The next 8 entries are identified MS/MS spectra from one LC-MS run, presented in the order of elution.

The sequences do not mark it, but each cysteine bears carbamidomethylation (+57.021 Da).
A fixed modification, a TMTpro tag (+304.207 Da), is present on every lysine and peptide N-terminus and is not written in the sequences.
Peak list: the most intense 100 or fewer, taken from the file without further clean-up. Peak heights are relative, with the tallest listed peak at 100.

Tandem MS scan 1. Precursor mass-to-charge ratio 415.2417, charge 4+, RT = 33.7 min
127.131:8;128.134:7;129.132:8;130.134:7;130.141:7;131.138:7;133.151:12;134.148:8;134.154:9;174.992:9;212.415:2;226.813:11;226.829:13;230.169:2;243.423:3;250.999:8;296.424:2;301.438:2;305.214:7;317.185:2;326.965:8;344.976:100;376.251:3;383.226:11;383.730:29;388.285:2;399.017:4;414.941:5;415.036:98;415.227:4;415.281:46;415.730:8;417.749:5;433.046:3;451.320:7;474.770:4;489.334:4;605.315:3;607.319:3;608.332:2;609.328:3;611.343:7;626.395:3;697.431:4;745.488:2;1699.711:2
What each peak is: 127.13 is reporter ion, 128.13 is reporter ion, 129.13 is reporter ion, 130.13 is reporter ion, 130.14 is reporter ion, 131.14 is reporter ion, 133.15 is reporter ion, 134.15 is reporter ion, 134.15 is reporter ion, 305.21 is whole tag, 376.25 is b1+, 417.75 is b5++, 451.32 is y1+, 474.77 is b6++, 489.33 is b2+, 626.40 is b3+, 697.43 is b4+
Candidate: AIHAHNVCK
Assignment confidence: 0.90
PTMs: only the fixed ones; Formula: C60[13C]14H122N18[15N]4O18S; Error: -0.1 ppm; Bonds covered: 7 of 8; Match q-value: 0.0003

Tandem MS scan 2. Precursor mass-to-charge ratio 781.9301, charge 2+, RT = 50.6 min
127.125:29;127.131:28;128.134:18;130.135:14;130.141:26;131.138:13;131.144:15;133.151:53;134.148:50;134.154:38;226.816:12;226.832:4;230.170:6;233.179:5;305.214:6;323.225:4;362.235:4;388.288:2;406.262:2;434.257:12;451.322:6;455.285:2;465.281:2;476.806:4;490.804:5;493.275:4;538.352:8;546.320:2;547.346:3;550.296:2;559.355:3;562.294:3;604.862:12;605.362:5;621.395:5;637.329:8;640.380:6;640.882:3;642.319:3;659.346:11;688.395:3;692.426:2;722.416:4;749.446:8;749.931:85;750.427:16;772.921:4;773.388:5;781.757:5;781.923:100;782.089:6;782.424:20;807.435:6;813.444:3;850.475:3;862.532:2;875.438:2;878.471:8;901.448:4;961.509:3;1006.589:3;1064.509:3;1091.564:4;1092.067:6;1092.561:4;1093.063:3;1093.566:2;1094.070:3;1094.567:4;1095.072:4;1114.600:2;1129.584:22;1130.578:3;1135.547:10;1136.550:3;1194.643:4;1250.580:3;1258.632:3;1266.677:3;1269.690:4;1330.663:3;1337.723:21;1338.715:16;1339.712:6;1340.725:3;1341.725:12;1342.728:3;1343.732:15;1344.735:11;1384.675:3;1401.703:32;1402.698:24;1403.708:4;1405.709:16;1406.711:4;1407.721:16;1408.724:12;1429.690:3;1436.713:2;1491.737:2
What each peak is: 127.13 is reporter ion, 127.13 is reporter ion, 128.13 is reporter ion, 130.14 is reporter ion, 130.14 is reporter ion, 131.14 is reporter ion, 131.14 is reporter ion, 133.15 is reporter ion, 134.15 is reporter ion, 134.15 is reporter ion, 305.21 is whole tag, 362.24 is b1+, 451.32 is y1+, 465.28 is a2+, 493.28 is b2+, 538.35 is y2+, 550.30 is b3+, 637.33 is b4+, 692.43 is y4-CH4SO+, 749.45 is y5-CH4SO+, 749.93 is prec-CH4SO++, 750.43 is prec-CH4SO++ isotope, 772.92 is prec-H2O++, 807.44 is b6+, 813.44 is y5+, 850.48 is a7+, 862.53 is y6-CH4SO+, 878.47 is b7+, 961.51 is b8-CH4SO+, 1006.59 is y8-CH4SO+
Candidate: GMGSLGAM(ox)SK
Assignment confidence: 0.90
PTMs: oxidation on M8; Formula: C53[13C]14H117N13[15N]4O20S2; Error: +0.2 ppm; Bonds covered: 9 of 9; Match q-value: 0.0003

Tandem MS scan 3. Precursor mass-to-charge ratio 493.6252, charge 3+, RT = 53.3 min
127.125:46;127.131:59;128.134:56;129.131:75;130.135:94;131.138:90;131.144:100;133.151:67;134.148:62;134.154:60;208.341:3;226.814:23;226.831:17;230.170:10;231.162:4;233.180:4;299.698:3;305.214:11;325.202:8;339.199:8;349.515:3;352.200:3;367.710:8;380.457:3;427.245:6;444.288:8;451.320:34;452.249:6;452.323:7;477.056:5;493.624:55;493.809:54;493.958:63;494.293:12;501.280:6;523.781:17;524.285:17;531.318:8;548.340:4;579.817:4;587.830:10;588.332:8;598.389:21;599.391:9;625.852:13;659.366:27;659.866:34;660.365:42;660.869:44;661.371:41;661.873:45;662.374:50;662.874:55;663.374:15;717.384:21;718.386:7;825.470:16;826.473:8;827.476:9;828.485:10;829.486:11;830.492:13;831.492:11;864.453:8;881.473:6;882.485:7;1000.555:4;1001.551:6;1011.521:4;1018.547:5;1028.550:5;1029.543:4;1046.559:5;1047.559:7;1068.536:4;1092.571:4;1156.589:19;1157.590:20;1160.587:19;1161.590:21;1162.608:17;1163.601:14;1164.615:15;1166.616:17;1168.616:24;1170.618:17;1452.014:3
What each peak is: 127.13 is reporter ion, 127.13 is reporter ion, 128.13 is reporter ion, 129.13 is reporter ion, 130.14 is reporter ion, 131.14 is reporter ion, 131.14 is reporter ion, 133.15 is reporter ion, 134.15 is reporter ion, 134.15 is reporter ion, 231.16 is b1++, 299.70 is y2++, 305.21 is whole tag, 339.20 is b3++, 367.71 is b4++, 451.32 is y1+, 452.32 is y1+ isotope, 493.62 is prec+++, 493.96 is prec+++ isotope, 494.29 is prec+++ 2nd isotope, 531.32 is b2-NH3+, 598.39 is y2+, 599.39 is y2+ isotope, 660.37 is b3-NH3+, 717.38 is b4-NH3+, 718.39 is b4-NH3+ isotope, 864.45 is b5-NH3+, 881.47 is b5+, 1000.56 is a6+, 1011.52 is b6-NH3+, 1018.55 is y6+, 1028.55 is b6+
Candidate: RSEGFFK
Assignment confidence: 0.99
PTMs: only the fixed ones; Formula: C56[13C]14H109N13[15N]4O17; Error: -0.0 ppm; Bonds covered: 5 of 6; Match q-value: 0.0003

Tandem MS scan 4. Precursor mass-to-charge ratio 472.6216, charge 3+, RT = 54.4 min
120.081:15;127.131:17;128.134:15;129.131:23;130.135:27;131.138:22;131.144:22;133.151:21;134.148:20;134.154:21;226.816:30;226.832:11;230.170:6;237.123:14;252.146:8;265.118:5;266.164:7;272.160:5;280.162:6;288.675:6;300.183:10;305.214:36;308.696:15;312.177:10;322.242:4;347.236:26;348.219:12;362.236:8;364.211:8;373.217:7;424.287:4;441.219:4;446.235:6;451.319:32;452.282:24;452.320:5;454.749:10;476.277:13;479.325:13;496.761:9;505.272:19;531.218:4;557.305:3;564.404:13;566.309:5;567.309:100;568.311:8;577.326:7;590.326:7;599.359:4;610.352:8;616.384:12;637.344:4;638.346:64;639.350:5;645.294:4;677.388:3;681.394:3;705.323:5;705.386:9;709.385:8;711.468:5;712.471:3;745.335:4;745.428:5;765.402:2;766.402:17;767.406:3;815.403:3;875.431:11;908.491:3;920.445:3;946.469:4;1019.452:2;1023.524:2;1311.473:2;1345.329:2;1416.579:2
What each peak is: 120.08 is imm. F, 127.13 is reporter ion, 128.13 is reporter ion, 129.13 is reporter ion, 130.14 is reporter ion, 131.14 is reporter ion, 131.14 is reporter ion, 133.15 is reporter ion, 134.15 is reporter ion, 134.15 is reporter ion, 305.21 is whole tag, 362.24 is b1+, 451.32 is y1+, 452.32 is y1+ isotope, 476.28 is b2+, 564.40 is y2+, 577.33 is b3+, 677.39 is a4+, 705.39 is b4+, 711.47 is y3+, 712.47 is y3+ isotope
Candidate: GNTQFIK
Assignment confidence: 0.90
PTMs: only the fixed ones; Formula: C52[13C]14H108N12[15N]4O17; Error: +0.0 ppm; Bonds covered: 6 of 6; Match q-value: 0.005

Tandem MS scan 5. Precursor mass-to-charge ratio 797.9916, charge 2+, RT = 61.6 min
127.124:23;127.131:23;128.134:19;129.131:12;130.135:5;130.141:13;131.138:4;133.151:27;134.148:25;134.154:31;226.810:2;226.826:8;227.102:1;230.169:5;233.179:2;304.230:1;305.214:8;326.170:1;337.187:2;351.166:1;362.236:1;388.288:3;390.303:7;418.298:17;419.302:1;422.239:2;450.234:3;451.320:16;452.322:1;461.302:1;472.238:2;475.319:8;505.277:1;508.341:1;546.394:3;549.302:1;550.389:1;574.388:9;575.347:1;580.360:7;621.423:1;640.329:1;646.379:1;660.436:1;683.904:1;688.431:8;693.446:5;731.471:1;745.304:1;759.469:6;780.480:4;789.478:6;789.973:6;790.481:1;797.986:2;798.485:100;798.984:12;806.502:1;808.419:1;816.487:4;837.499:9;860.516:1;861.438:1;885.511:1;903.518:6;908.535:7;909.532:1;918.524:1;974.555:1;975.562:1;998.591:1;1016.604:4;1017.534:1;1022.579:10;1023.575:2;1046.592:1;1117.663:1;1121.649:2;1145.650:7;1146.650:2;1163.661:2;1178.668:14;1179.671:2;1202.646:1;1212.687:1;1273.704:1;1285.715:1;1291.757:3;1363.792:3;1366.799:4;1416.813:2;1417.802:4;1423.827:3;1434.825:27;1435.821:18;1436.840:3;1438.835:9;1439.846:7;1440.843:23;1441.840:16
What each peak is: 127.12 is reporter ion, 127.13 is reporter ion, 128.13 is reporter ion, 129.13 is reporter ion, 130.14 is reporter ion, 130.14 is reporter ion, 131.14 is reporter ion, 133.15 is reporter ion, 134.15 is reporter ion, 134.15 is reporter ion, 305.21 is whole tag, 362.24 is b1+, 451.32 is y1+, 452.32 is y1+ isotope, 461.30 is b2+, 550.39 is y2+, 575.35 is b3+, 621.42 is y3+, 789.48 is b5+, 790.48 is b5+ isotope, 797.99 is prec++, 806.50 is y5+, 860.52 is b6+, 974.56 is b7+, 1117.66 is y8-NH3+
Candidate: GVNTLANAVK
Assignment confidence: 0.85
Close rivals: anything else (prob. 0.15)
PTMs: only the fixed ones; Formula: C58[13C]14H125N15[15N]4O20; Error: -0.8 ppm; Bonds covered: 8 of 9; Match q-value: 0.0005

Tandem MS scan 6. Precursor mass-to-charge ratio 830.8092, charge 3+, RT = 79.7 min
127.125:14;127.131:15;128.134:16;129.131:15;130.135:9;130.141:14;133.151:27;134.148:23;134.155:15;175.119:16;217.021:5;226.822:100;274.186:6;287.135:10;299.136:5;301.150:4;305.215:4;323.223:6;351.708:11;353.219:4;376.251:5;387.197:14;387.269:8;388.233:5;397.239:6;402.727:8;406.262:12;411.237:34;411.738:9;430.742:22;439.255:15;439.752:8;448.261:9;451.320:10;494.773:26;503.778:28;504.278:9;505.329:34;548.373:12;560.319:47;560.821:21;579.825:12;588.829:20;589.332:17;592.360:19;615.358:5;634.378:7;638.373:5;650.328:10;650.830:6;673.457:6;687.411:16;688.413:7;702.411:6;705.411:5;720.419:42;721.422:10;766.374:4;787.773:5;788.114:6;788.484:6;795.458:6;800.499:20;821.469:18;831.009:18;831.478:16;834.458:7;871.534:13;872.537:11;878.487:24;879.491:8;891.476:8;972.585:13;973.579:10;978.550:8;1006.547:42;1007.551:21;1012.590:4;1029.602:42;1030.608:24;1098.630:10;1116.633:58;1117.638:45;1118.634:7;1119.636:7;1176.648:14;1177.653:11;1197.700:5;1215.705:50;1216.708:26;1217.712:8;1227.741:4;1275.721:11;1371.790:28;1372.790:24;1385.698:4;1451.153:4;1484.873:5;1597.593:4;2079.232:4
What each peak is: 127.13 is reporter ion, 127.13 is reporter ion, 128.13 is reporter ion, 129.13 is reporter ion, 130.14 is reporter ion, 130.14 is reporter ion, 133.15 is reporter ion, 134.15 is reporter ion, 134.16 is reporter ion, 175.12 is y1+, 274.19 is y2+, 287.14 is int(QTG), 301.15 is int(NSV), 305.22 is whole tag, 387.27 is y3+, 406.26 is b1+, 505.33 is b2+, 592.36 is b3+, 687.41 is y6+, 688.41 is y6+ isotope, 702.41 is b4-H2O+, 720.42 is b4+, 721.42 is b4+ isotope, 800.50 is y7+, 821.47 is b5+, 871.53 is y8+, 872.54 is y8+ isotope, 878.49 is b6+, 879.49 is b6+ isotope, 972.59 is y9+, 978.55 is a7+, 1006.55 is b7+, 1007.55 is b7+ isotope, 1029.60 is y10+, 1030.61 is y10+ isotope, 1098.63 is y11-H2O+, 1116.63 is y11+, 1117.64 is y11+ isotope, 1118.63 is y11+ 2nd isotope, 1119.64 is b8+, 1176.65 is b9+, 1177.65 is b9+ isotope, 1197.70 is y12-H2O+, 1215.71 is y12+, 1216.71 is y12+ isotope, 1217.71 is y12+ 2nd isotope, 1275.72 is b10+, 1371.79 is y14+, 1372.79 is y14+ isotope, 1484.87 is y15+
Candidate: TVSQTGQLGVVSGTAINSVLVR
Assignment confidence: 0.99
PTMs: only the fixed ones; Formula: C101[13C]7H189N29[15N]2O35; Error: -3.2 ppm; Bonds covered: 19 of 21; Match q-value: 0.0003

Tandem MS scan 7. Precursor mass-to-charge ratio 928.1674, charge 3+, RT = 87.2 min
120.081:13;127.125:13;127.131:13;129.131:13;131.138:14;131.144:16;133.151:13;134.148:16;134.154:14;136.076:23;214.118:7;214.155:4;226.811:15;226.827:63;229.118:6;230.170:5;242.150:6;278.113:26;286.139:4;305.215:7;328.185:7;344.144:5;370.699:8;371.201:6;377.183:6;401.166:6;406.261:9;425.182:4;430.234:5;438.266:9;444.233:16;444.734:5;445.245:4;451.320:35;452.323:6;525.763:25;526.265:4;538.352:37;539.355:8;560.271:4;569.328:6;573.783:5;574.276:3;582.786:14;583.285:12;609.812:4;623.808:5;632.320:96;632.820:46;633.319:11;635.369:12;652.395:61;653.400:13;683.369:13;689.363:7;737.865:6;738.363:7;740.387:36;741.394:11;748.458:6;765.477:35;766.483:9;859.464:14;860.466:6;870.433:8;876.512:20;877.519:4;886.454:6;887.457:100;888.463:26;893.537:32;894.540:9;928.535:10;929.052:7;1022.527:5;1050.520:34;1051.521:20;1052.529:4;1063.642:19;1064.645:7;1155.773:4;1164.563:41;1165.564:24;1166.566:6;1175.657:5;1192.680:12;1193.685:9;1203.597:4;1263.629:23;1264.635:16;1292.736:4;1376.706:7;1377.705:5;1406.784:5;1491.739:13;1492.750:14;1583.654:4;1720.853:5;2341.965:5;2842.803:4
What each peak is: 120.08 is imm. F, 127.13 is reporter ion, 127.13 is reporter ion, 129.13 is reporter ion, 131.14 is reporter ion, 131.14 is reporter ion, 133.15 is reporter ion, 134.15 is reporter ion, 134.15 is reporter ion, 136.08 is imm. Y, 214.12 is int(NV), 214.16 is int(IQ-CO), 229.12 is int(LD), 242.15 is int(IQ), 278.11 is int(YN), 286.14 is int(VEG), 305.22 is whole tag, 328.19 is int(VLD), 344.14 is int(DVE), 377.18 is int(YNV), 401.17 is int(DVEG), 406.26 is b1+, 425.18 is int(FYN), 438.27 is y5-H2O++, 451.32 is y1+, 452.32 is y1+ isotope, 538.35 is y2+, 539.36 is y2+ isotope, 569.33 is b2+, 635.37 is y3-NH3+, 652.40 is y3+, 653.40 is y3+ isotope, 683.37 is b3+, 740.39 is b4+, 741.39 is b4+ isotope, 748.46 is y4-NH3+, 765.48 is y4+, 766.48 is y4+ isotope, 859.46 is a5+, 860.47 is a5+ isotope, 870.43 is b5-NH3+, 876.51 is y5-NH3+, 877.52 is y5-NH3+ isotope, 887.46 is b5+, 888.46 is b5+ isotope, 893.54 is y5+, 894.54 is y5+ isotope, 1022.53 is a6+, 1050.52 is b6+, 1051.52 is b6+ isotope, 1052.53 is b6+ 2nd isotope, 1063.64 is y7+, 1064.65 is y7+ isotope, 1164.56 is b7+, 1165.56 is b7+ isotope, 1166.57 is b7+ 2nd isotope, 1175.66 is y8-NH3+, 1192.68 is y8+, 1193.69 is y8+ isotope, 1263.63 is b8+, 1264.64 is b8+ isotope, 1376.71 is b9+, 1377.71 is b9+ isotope, 1406.78 is y10+, 1491.74 is b10+, 1492.75 is b10+ isotope
Candidate: TYNGFYNVLDVEGIQLNSK
Assignment confidence: 0.99
PTMs: only the fixed ones; Formula: C114[13C]14H198N26[15N]4O38; Error: -1.1 ppm; Bonds covered: 17 of 18; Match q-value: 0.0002

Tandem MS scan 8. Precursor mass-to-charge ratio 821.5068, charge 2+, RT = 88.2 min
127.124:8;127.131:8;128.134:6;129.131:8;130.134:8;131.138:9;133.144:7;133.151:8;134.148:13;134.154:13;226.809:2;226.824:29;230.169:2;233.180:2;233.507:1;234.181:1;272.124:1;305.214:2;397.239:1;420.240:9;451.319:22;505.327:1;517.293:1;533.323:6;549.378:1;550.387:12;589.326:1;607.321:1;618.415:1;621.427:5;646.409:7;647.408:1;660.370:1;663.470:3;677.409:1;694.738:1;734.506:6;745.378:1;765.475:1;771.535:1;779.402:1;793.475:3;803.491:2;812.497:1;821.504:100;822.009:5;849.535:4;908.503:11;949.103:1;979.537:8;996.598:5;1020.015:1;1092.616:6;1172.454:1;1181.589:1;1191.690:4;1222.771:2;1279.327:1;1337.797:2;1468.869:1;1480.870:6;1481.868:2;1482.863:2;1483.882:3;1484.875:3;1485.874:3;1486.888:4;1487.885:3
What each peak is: 127.12 is reporter ion, 127.13 is reporter ion, 128.13 is reporter ion, 129.13 is reporter ion, 130.13 is reporter ion, 131.14 is reporter ion, 133.14 is reporter ion, 133.15 is reporter ion, 134.15 is reporter ion, 134.15 is reporter ion, 305.21 is whole tag, 420.24 is b1+, 451.32 is y1+, 505.33 is a2+, 533.32 is b2+, 550.39 is y2+, 618.42 is a3+, 646.41 is b3+, 647.41 is b3+ isotope, 663.47 is y3+, 734.51 is y4+, 765.48 is a4+, 793.48 is b4+, 812.50 is prec-H2O++, 821.50 is prec++, 822.01 is prec++ isotope, 849.54 is y5+, 908.50 is b5+, 979.54 is b6+, 996.60 is y6+, 1092.62 is b7+, 1191.69 is b8+, 1222.77 is y8+
Candidate: DLLFDAIVK
Assignment confidence: 0.99
PTMs: only the fixed ones; Formula: C65[13C]14H130N12[15N]4O20; Error: -0.5 ppm; Bonds covered: 8 of 8; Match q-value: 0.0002

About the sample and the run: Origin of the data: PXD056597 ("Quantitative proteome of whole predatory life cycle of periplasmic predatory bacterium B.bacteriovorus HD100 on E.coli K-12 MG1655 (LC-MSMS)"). In terms of species, the sample is from Bdellovibrio bacteriovorus HD100. Experimental condition: strain: HD100 and K-12 MG1655; material: cell pellet; genotype: wild type; medium: Ca/HEPES buffer. Digestion enzyme: trypsin. For these measurements the instrument was Orbitrap Fusion Lumos.